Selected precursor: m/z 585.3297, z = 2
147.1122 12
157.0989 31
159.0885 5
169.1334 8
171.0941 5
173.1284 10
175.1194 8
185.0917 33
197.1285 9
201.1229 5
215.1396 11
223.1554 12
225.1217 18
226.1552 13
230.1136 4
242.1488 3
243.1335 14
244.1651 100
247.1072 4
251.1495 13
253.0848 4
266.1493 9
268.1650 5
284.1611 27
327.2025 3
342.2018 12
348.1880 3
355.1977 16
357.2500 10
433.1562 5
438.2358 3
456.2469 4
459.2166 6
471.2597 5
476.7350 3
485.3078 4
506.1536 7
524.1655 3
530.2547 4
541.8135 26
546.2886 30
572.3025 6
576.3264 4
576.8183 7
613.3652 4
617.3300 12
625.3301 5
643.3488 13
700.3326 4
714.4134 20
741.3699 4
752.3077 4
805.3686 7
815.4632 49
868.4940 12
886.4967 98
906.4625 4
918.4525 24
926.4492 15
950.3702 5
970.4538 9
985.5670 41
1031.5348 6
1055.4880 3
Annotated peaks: 147.1122 y1 +K | 244.1651 y2 +P | 357.2500 y3 +L | 485.3078 y4 +Q | 613.3652 y5 +Q | 714.4134 y6 +T | 815.4632 y7 +T | 886.4967 y8 +A | 985.5670 y9 +V | 541.8135 y10 2+ +P | 185.0917 b2 +SP | 284.1611 b3 +V | 355.1977 b4 +A | 456.2469 b5 +T | 226.1552 y2-H2O | 868.4940 y8-H2O | 266.1493 b3-H2O | 438.2358 b5-H2O | 157.0989 a2 | 327.2025 a4 | 576.3264 prec-H2O 2+ | 576.8183 prec-NH3 2+ | 169.1334 PV-CO internal | 197.1285 PV internal | 230.1136 TQ internal | 242.1488 QL internal | 268.1650 PVA internal | 459.2166 TTQQ internal
Proposed sequence: SPVATTQQLPK
Match probability: 0.99
Modified residues: none
Calculated mass: 1168.6452 Da
Precursor mass error: -0.3 ppm
Explained intensity: 65%
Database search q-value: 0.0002
Precursor neutral mass: 1168.645 Da
Stretches of unproven order: none

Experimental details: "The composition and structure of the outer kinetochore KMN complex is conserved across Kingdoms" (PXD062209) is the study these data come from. This one is from Arabidopsis thaliana. Recorded for this sample: material: cell suspension culture; extract: GSrhino affinity purification, on-bead digest. Enzyme: trypsin. Run on Q Exactive.